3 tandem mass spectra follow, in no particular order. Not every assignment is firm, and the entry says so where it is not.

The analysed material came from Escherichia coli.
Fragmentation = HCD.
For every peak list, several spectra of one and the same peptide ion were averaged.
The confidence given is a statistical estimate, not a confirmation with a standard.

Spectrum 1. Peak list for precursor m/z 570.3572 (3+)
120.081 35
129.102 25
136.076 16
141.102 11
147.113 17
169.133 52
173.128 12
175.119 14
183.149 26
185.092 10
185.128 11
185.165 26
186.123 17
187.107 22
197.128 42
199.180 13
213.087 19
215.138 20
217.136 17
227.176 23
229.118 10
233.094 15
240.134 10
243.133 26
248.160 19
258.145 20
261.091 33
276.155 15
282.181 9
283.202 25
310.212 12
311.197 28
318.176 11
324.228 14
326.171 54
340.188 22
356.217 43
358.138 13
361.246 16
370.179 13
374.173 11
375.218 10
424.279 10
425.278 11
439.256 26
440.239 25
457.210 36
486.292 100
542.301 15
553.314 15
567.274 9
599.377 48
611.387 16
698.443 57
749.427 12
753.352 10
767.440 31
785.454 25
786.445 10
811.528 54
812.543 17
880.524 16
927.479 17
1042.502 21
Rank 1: LK[Carbamidomethyl]ALGASSILVLPIEK [80%] / [Carbamidomethyl]-LKALGASSILVLPIEK [20%]
Same sequence; the site is what is uncertain.
Organism: Escherichia coli
Assignments (first sequence): 129.10 -> y1-H2O, 141.10 -> b2-H2O++, 147.11 -> y1, 258.15 -> y2-H2O, 276.16 -> y2, 282.18 -> b2-NH3, 310.21 -> int VLP, 324.23 -> int LPI, 340.19 -> int PIE, 486.29 -> y4, 599.38 -> y5, 611.39 -> b6, 767.44 -> b8-H2O, 785.45 -> b8, 786.45 -> b8 13C, 811.53 -> y7, 812.54 -> y7 13C, 880.52 -> b9-H2O

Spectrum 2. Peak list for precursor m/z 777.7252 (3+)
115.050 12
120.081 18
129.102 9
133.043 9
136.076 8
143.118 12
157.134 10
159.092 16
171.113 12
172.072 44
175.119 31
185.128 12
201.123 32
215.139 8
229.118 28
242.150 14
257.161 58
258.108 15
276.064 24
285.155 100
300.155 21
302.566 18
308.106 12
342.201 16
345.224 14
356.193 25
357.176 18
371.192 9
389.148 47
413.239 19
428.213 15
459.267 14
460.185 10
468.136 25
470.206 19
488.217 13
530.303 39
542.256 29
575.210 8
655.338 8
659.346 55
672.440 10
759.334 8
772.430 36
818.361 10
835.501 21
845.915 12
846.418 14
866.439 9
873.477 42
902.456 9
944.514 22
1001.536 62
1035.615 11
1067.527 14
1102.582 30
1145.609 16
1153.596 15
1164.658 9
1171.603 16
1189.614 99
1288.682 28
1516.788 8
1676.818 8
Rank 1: [Carbamyl]-AGLADAIC[Carbamidomethyl]DLVSTGATLEANGLR [99%]
Modifications: carbamylation on the N-terminus and carbamidomethylation on C8; Organism: Escherichia coli
Assignments: 115.05 -> b1, 133.04 -> imm C(cam), 143.12 -> int GL-CO, 157.13 -> int LA-CO, 171.11 -> int GL, 172.07 -> b2, 175.12 -> y1, 185.13 -> int LA, 201.12 -> int DL-CO, 215.14 -> int TL, 229.12 -> int DL, 242.15 -> int GLA, 257.16 -> a3, 258.11 -> int ADA, 276.06 -> int C[Carbamidomethyl]D, 285.16 -> b3, 300.16 -> int LAD, 345.22 -> y3, 356.19 -> b4, 357.18 -> int GLAD, 371.19 -> int LADA, 389.15 -> int IC[Carbamidomethyl]D, 428.21 -> int LEAN, 459.27 -> y4, 460.19 -> int DAIC[Carbamidomethyl], 488.22 -> int C[Carbamidomethyl]DLV, 530.30 -> y5, 542.26 -> b6, 655.34 -> b7, 659.35 -> y6, 772.43 -> y7, 873.48 -> y8, 944.51 -> y9, 1001.54 -> y10, 1102.58 -> y11, 1171.60 -> y12-H2O, 1189.61 -> y12, 1288.68 -> y13, 1516.79 -> y15, 1676.82 -> y16

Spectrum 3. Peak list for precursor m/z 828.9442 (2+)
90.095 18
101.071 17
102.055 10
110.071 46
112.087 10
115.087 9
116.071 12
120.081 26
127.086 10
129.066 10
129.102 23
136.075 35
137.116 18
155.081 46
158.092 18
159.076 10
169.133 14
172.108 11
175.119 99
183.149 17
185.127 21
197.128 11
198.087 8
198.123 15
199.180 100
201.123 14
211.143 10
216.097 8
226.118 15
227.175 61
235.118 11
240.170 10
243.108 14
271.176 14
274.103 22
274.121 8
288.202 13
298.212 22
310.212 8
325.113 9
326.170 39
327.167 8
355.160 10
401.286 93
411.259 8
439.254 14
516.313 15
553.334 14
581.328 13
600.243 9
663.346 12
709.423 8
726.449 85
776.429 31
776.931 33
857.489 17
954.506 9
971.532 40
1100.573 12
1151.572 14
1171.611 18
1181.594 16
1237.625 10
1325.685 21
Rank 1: LIAM[Carbamidomethyl]AENMPIDILR [99%]
Modifications: carbamidomethylation on M4; Organism: Escherichia coli
Assignments: 102.06 -> imm E, 112.09 -> imm R-NH3, 158.09 -> y1-NH3, 175.12 -> y1, 183.15 -> int PI-CO, 185.13 -> int IA, 199.18 -> a2, 211.14 -> int PI, 227.18 -> b2, 271.18 -> y2-NH3, 288.20 -> y2, 298.21 -> b3, 326.17 -> int PID, 327.17 -> int PID 13C, 401.29 -> y3, 439.25 -> int PIDI, 516.31 -> y4, 709.42 -> y6-NH3, 726.45 -> y6, 857.49 -> y7, 954.51 -> y8-NH3, 971.53 -> y8, 1100.57 -> y9, 1171.61 -> y10